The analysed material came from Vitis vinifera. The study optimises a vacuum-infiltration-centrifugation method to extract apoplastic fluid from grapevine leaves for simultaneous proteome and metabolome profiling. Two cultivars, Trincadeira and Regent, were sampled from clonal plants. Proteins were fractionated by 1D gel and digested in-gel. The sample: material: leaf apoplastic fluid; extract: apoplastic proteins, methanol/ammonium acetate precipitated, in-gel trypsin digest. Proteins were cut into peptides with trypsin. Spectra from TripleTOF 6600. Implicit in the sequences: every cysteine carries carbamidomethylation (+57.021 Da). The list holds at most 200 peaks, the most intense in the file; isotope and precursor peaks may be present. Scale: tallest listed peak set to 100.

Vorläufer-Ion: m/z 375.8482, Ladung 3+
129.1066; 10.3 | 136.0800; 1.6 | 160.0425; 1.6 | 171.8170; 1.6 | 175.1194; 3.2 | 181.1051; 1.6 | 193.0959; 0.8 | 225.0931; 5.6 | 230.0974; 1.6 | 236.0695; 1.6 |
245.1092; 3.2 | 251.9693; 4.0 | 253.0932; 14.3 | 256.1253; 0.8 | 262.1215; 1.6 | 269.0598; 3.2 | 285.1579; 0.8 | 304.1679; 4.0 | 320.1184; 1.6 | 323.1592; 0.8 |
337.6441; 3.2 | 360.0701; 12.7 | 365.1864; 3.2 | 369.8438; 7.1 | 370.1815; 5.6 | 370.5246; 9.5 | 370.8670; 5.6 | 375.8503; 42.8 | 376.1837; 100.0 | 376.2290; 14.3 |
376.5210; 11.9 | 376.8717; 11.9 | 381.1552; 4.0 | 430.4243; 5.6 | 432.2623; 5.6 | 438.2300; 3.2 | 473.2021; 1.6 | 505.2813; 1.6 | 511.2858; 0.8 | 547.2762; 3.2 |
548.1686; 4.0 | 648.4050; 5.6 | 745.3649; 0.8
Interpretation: DHGAPTDKER
Posterior probability: 99%
Could also be: none close
Modifications: none
Chemical formula: C45H72N16O18
Calculated monoisotopic mass: 1124.5210 Da
Precursor error: +1.5 ppm
Intensity explained: 29%
Bonds covered: 6 of 9
Residues whose order the peaks leave open: D1-H2, G3-A4, P5-T6
Fragment matches: 175.1194 -> y1; 304.1679 -> y2; 432.2623 -> y3; 547.2762 -> y4; 745.3649 -> y6; 253.0932 -> b2; 381.1552 -> b4; 225.0931 -> a2; 369.8438 -> precursor-H2O+++; 375.8503 -> precursor+++; 370.1815 -> precursor-H2O+++ 13C